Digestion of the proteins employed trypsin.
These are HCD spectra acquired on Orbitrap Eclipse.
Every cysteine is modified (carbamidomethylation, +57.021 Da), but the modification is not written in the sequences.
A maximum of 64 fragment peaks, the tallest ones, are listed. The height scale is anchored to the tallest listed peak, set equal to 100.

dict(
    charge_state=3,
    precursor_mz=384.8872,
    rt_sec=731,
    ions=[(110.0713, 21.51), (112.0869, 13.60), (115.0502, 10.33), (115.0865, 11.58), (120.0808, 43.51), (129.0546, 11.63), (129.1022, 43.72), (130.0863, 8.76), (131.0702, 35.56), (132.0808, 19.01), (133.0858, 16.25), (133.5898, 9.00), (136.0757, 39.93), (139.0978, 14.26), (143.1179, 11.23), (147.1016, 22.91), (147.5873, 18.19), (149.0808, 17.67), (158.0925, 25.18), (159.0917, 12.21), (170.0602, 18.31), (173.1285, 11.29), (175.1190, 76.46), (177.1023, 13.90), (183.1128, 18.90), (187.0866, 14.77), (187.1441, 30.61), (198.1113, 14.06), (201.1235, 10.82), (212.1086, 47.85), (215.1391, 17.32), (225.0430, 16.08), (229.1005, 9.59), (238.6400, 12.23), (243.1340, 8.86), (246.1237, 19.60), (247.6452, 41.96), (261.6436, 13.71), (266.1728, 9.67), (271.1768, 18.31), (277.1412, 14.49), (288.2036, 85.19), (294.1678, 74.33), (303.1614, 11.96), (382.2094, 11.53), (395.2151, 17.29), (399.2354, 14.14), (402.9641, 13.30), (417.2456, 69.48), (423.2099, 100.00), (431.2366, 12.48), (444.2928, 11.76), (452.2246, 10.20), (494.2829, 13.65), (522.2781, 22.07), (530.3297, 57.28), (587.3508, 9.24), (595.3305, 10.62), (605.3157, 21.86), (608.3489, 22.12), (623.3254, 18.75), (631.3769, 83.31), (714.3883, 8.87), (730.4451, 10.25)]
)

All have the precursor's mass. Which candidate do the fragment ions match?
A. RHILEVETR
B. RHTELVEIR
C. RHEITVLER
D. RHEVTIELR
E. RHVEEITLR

Answer: D
b and y ions with a match: 3 for A, 7 for B, 7 for C, 13 for D and 7 for E.

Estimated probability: 0.99
Assigned peaks:
110.0713	immonium H
112.0869	immonium R-NH3
147.5873	b2^2
158.0925	y1-NH3
173.1285	internal VT-CO
175.1190	y1
183.1128	internal VT-H2O
187.1441	internal TI-CO
201.1235	internal VT
212.1086	b3^2
215.1391	internal TI
243.1340	internal IE
261.6436	b4^2
266.1728	a2
271.1768	y2-NH3
277.1412	b2-NH3
288.2036	y2
294.1678	b2
303.1614	b5-H2O^2
395.2151	a3
399.2354	y3-H2O
417.2456	y3
423.2099	b3
494.2829	a4
522.2781	b4
530.3297	y4
595.3305	a5
605.3157	b5-H2O
623.3254	b5
631.3769	y5
730.4451	y6